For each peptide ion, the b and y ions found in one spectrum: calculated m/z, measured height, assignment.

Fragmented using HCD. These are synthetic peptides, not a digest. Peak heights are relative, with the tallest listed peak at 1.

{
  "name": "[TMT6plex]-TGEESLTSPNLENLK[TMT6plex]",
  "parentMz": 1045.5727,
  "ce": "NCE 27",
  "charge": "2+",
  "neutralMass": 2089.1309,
  "peakList": {"331.218": [0.280, "b1"],"376.276": [0.860, "y1"],"388.239": [0.070, "b2"],"489.360": [0.300, "y2"],"517.282": [0.410, "b3"],"603.403": [0.610, "y3"],"646.325": [0.540, "b4"],"732.445": [0.240, "y4"],"733.357": [0.320, "b5"],"845.529": [0.120, "y5"],"846.441": [0.580, "b6"],"947.488": [0.590, "b7"],"959.572": [0.060, "y6"],"1034.520": [0.810, "b8"],"1056.625": [1.000, "y7"],"1143.657": [0.370, "y8"],"1244.705": [0.320, "y9"],"1357.789": [0.090, "y10"],"1358.700": [0.060, "b11"],"1444.821": [0.140, "y11"],"1487.743": [0.130, "b12"],"1573.864": [0.030, "y12"],"1601.786": [0.050, "b13"],"1714.870": [0.040, "b14"]}
}

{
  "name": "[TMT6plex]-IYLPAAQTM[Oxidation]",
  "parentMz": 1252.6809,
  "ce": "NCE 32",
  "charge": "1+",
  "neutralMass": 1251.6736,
  "peakList": {"267.101": [0.030, "y2"],"343.254": [0.260, "b1"],"395.159": [0.010, "y3"],"466.197": [0.010, "y4"],"506.318": [0.800, "b2"],"619.402": [1.000, "b3"],"634.286": [0.140, "y6"],"716.454": [0.050, "b4"],"747.371": [0.020, "y7"],"787.492": [0.200, "b5"],"858.529": [0.210, "b6"],"986.587": [0.110, "b7"],"1087.635": [0.040, "b8"]}
}

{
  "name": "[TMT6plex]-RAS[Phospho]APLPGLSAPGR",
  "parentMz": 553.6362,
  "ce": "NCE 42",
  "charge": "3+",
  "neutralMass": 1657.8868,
  "peakList": {"165.100": [0.010, "y3²⁺"],"175.119": [0.290, "y1"],"193.639": [0.270, "b1²⁺"],"229.158": [0.170, "b2²⁺"],"232.140": [0.020, "y2"],"312.657": [0.220, "b3²⁺"],"329.193": [0.410, "y3"],"348.176": [0.040, "b4²⁺"],"377.714": [0.170, "y8²⁺"],"386.271": [0.130, "b1"],"396.702": [0.050, "b5²⁺"],"400.230": [0.190, "y4"],"453.244": [0.080, "b6²⁺"],"457.308": [0.090, "b2"],"487.262": [0.520, "y5"],"530.281": [0.030, "b8²⁺"],"600.346": [0.170, "y6"],"657.368": [0.570, "y7"],"754.421": [1.000, "y8"],"867.505": [0.060, "y9"],"905.481": [0.010, "b6"],"964.557": [0.140, "y10"],"1035.595": [0.030, "y11"]}
}

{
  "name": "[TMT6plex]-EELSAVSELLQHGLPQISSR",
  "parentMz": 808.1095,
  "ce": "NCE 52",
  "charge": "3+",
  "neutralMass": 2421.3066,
  "peakList": {"175.119": [0.260, "y1"],"262.151": [0.060, "y2"],"349.183": [0.100, "y3"],"359.213": [0.370, "b1"],"462.267": [0.060, "y4"],"488.255": [0.920, "b2"],"590.326": [0.030, "y5"],"601.339": [0.570, "b3"],"687.378": [0.310, "y6"],"688.371": [1.000, "b4"],"759.409": [0.860, "b5"],"800.462": [0.040, "y7"],"857.484": [0.190, "y8"],"858.477": [0.330, "b6"],"945.509": [0.130, "b7"],"994.543": [0.040, "y9"],"1074.552": [0.090, "b8"]}
}

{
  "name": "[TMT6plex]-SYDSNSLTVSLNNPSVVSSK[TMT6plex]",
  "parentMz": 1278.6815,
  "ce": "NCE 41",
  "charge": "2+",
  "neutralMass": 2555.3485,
  "peakList": {"317.202": [0.470, "b1"],"376.276": [0.430, "y1"],"463.308": [0.360, "y2"],"480.266": [0.190, "b2"],"550.340": [0.730, "y3"],"595.292": [1.000, "b3"],"649.408": [0.380, "y4"],"682.325": [0.200, "b4"],"748.477": [0.130, "y5"],"796.367": [0.350, "b5"],"883.399": [0.480, "b6"],"932.561": [0.360, "y7"],"996.484": [0.260, "b7"],"1097.531": [0.180, "b8"]}
}

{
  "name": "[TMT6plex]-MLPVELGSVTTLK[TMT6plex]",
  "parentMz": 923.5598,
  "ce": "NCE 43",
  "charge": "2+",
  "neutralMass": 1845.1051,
  "peakList": {"361.211": [1.000, "b1"],"376.276": [0.270, "y1"],"474.295": [0.450, "b2"],"489.360": [0.100, "y2"],"571.348": [0.040, "b3"],"590.407": [0.090, "y3"],"670.416": [0.050, "b4"],"691.455": [0.100, "y4"],"790.524": [0.030, "y5"],"799.459": [0.110, "b5"],"877.556": [0.020, "y6"],"912.543": [0.020, "b6"],"934.577": [0.060, "y7"],"969.564": [0.020, "b7"],"1047.661": [0.030, "y8"],"1056.596": [0.030, "b8"],"1176.704": [0.020, "y9"],"1372.825": [0.040, "y11"]}
}

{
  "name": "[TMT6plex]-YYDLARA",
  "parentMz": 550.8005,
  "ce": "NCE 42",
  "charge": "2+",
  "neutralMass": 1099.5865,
  "peakList": {"246.156": [0.050, "y2"],"317.193": [0.050, "y3"],"393.234": [0.200, "b1"],"430.277": [0.490, "y4"],"545.304": [0.050, "y5"],"556.297": [0.100, "b2"],"671.324": [1.000, "b3"],"708.367": [0.060, "y6"],"784.408": [0.200, "b4"],"855.445": [0.080, "b5"]}
}

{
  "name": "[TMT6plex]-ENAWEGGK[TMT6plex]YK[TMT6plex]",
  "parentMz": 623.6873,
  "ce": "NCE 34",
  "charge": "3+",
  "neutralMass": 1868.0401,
  "peakList": {"359.213": [0.500, "b1"],"376.276": [0.500, "y1"],"473.256": [0.250, "b2"],"505.824": [1.000, "y5²⁺"],"544.293": [0.500, "b3"],"570.345": [0.250, "y6²⁺"],"663.385": [0.500, "y7²⁺"],"698.903": [0.500, "y8²⁺"],"747.393": [0.250, "b9²⁺"],"755.925": [0.750, "y9²⁺"],"859.415": [0.500, "b5"]}
}

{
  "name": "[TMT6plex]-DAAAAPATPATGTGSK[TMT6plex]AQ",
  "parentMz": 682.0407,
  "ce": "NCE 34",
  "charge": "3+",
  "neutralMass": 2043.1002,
  "peakList": {"147.076": [0.150, "y1"],"218.114": [0.040, "y2"],"345.197": [0.100, "b1"],"416.234": [0.040, "b2"],"487.271": [0.100, "b3"],"489.775": [0.040, "y8²⁺"],"525.293": [0.020, "y9²⁺"],"558.308": [0.310, "b4"],"573.819": [0.140, "y10²⁺"],"575.371": [0.060, "y3"],"629.346": [1.000, "b5"],"662.403": [0.080, "y4"],"719.425": [0.170, "y5"],"726.398": [0.030, "b6"],"797.435": [0.180, "b7"],"820.473": [0.070, "y6"],"850.462": [0.030, "y17²⁺"],"877.494": [0.200, "y7"],"898.483": [0.270, "b8"],"914.004": [0.030, "b16²⁺"],"978.542": [0.100, "y8"],"1049.579": [0.040, "y9"],"1146.632": [0.120, "y10"]}
}

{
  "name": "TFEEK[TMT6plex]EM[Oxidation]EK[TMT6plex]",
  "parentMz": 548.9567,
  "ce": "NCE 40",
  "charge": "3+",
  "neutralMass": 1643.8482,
  "peakList": {"249.123": [0.815, "b2"],"376.276": [0.951, "y1"],"378.166": [0.086, "b3"],"505.318": [1.000, "y2"],"569.831": [0.148, "y5²⁺"],"634.352": [0.222, "y6²⁺"],"652.354": [0.136, "y3"],"698.873": [0.148, "y7²⁺"],"781.396": [0.086, "y4"],"864.466": [0.062, "b5"],"993.509": [0.037, "b6"]}
}

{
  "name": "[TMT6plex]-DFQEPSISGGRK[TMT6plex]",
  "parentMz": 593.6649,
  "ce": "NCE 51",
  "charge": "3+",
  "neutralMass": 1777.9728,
  "peakList": {"323.714": [0.020, "y4²⁺"],"345.197": [1.000, "b1"],"376.276": [0.360, "y1"],"492.266": [0.600, "b2"],"515.814": [0.070, "y8²⁺"],"580.335": [0.020, "y9²⁺"],"620.324": [0.610, "b3"],"646.420": [0.040, "y4"],"733.452": [0.060, "y5"],"749.367": [0.400, "b4"],"846.419": [0.040, "b5"],"933.452": [0.040, "b6"],"1030.621": [0.160, "y8"],"1159.663": [0.020, "y9"]}
}

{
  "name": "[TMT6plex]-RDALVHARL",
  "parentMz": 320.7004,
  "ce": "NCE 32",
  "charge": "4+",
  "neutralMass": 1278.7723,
  "peakList": {"132.102": [0.010, "y1"],"193.639": [0.030, "b1²⁺"],"248.653": [0.240, "y4²⁺"],"251.153": [1.000, "b2²⁺"],"286.671": [0.730, "b3²⁺"],"288.203": [0.080, "y2"],"298.187": [0.040, "y5²⁺"],"307.854": [0.010, "b6³⁺"],"343.213": [0.530, "b4²⁺"],"359.240": [0.810, "y3"],"386.271": [0.020, "b1"],"392.748": [0.190, "b5²⁺"],"461.277": [0.040, "b6²⁺"],"496.299": [0.340, "y4"],"501.298": [0.040, "b2"],"572.335": [0.090, "b3"],"595.367": [0.060, "y5"],"685.419": [0.180, "b4"],"784.488": [0.010, "b5"]}
}